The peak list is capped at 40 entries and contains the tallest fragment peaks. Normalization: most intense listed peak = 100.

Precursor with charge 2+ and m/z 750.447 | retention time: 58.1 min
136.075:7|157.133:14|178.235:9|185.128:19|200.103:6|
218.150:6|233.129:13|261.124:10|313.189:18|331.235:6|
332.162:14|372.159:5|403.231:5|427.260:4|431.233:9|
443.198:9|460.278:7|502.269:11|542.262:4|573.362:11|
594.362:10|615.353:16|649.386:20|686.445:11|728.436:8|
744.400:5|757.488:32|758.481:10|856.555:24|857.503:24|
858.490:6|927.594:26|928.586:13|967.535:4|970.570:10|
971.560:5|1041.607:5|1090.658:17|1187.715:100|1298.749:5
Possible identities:
1. IAQPYAVALLELAK - almost certain
PTMs: none; Theoretical neutral mass: 1498.8759 Da; Intensity explained: 78%; Bonds covered: 11 of 13; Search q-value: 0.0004; Precursor neutral mass: 1498.879 Da; Order taken from the database: I1-A2, A13-K14
Identified fragments:
imm. Y	136.08
a2+	157.13
b2+	185.13
internal AQ	200.10
y2+	218.15
internal PY-CO	233.13
internal PY	261.12
b3+	313.19
y3+	331.24
internal PYA	332.16
internal ALLE	427.26
internal PYAV	431.23
y4+	460.28
internal PYAVA	502.27
y5+	573.36
y11++	594.36
internal PYAVAL	615.35
y12-H2O++	649.39
y6+	686.45
y7+	757.49
y8+	856.56
y9+	927.59
y10+	1090.66
y11+	1187.72
y12-NH3+	1298.75

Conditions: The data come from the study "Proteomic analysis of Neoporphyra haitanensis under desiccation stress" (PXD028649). Organism(s): Pyropia haitanensis. Sample conditions: material: thalli; treatment: hydrated (control). Peptides were generated by digestion with trypsin. Instrument = Orbitrap Fusion Lumos; fragmentation = HCD.